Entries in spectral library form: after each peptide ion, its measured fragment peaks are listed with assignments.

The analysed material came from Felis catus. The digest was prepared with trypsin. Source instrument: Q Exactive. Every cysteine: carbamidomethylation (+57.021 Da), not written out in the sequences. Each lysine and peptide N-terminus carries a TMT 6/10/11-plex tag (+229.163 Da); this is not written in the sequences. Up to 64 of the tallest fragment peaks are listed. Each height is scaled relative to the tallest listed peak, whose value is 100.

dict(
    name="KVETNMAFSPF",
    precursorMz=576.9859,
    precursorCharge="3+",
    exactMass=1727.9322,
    x=[103.0547, 104.0533, 110.0717, 120.0811, 136.0759, 157.0971, 159.0918, 175.1190, 185.0927, 188.1600, 211.1449, 230.1709, 232.1400, 248.1810, 263.1391, 329.7531, 344.2130, 350.1716, 376.2769, 394.2755, 408.2730, 416.2238, 444.7985, 457.2960, 458.7979, 473.2540, 501.8228, 506.8090, 515.3170, 515.8190, 528.3342, 543.3377, 547.3031, 566.8371, 567.3422, 570.3123, 580.8381, 581.3387, 594.3420, 602.3583, 602.8612, 608.3392, 616.3558, 616.8580, 627.3318, 658.3342, 670.3727, 676.3929, 680.3163, 690.3906, 698.3672, 711.3832, 714.4171, 715.4098, 724.8926, 772.3712, 799.3823, 800.9120, 811.4433, 827.3746, 888.4341, 919.4439, 1030.6205, 1352.7413],
    intensity=[4, 7, 17, 100, 14, 13, 9, 8, 7, 3, 3, 33, 3, 9, 81, 2, 14, 3, 20, 3, 7, 3, 2, 6, 15, 2, 29, 6, 11, 100, 7, 3, 3, 2, 37, 3, 7, 68, 2, 2, 11, 4, 3, 50, 14, 8, 3, 3, 2, 6, 20, 2, 3, 2, 2, 6, 2, 3, 4, 8, 3, 6, 3, 3],
    ion=["", "M immonium", "", "F immonium", "", "int. SP-CO", "", "", "int. SP", "", "", "tag ion", "", "", "y2", "", "", "y3", "", "", "b3 2+", "", "", "", "b4 2+", "", "", "b5-H2O 2+", "", "b5 2+", "", "", "", "", "", "", "", "b6 2+", "", "", "", "b7-NH3 2+", "", "b7 2+", "", "", "", "", "", "b8 2+", "", "", "", "", "", "", "", "", "", "", "", "", "b5", ""]
)
Confidence: 99%